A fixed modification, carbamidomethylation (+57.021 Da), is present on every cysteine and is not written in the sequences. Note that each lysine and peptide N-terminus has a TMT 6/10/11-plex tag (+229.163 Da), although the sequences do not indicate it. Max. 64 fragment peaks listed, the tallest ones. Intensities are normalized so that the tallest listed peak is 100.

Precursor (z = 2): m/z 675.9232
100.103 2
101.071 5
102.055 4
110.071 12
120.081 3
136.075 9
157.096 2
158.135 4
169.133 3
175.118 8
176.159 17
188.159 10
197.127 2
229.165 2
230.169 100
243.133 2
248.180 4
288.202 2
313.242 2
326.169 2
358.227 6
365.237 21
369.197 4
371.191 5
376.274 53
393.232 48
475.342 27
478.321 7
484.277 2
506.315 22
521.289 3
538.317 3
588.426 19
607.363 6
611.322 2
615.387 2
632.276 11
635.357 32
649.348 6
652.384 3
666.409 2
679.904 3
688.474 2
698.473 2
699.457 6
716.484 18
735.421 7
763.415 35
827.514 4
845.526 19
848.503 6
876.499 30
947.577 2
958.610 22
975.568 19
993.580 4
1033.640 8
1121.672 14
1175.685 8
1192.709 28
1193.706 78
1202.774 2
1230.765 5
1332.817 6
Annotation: 101.071 -> imm. Q, 102.055 -> imm. E, 136.075 -> imm. Y, 230.169 -> intact tag, 243.133 -> int LE, 365.237 -> a(1), 371.191 -> int LEQ, 376.274 -> y(1), 393.232 -> b(1), 475.342 -> y(2), 478.321 -> a(2), 484.277 -> int LEQL, 506.315 -> b(2), 588.426 -> y(3), 607.363 -> a(3), 635.357 -> b(3), 698.473 -> y(4)-H2O, 699.457 -> y(4)-NH3, 716.484 -> y(4), 735.421 -> a(4), 763.415 -> b(4), 827.514 -> y(5)-H2O, 845.526 -> y(5), 848.503 -> a(5), 876.499 -> b(5), 947.577 -> a(6), 958.610 -> y(6), 975.568 -> b(6)
Peptide candidates:
1. YLEQLVK (confidence 99%)
Formula: C58[13C]8H109N11[15N]2O16 | Monoisotopic mass: 1349.8324 Da | Precursor error: -0.4 ppm | Bond coverage: 6 of 6 | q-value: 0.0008 | From protein: Importin N-terminal domain-containing protein (NEMVEDRAFT_v1g30364, A7RIM5) | Residues: 295-301

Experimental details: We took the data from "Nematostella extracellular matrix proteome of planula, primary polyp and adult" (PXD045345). The sample is from Nematostella vectensis. Recorded for this sample: material: decellularized mesoglea (extracellular matrix). Enzyme: trypsin. The instrument in this experiment was Q Exactive.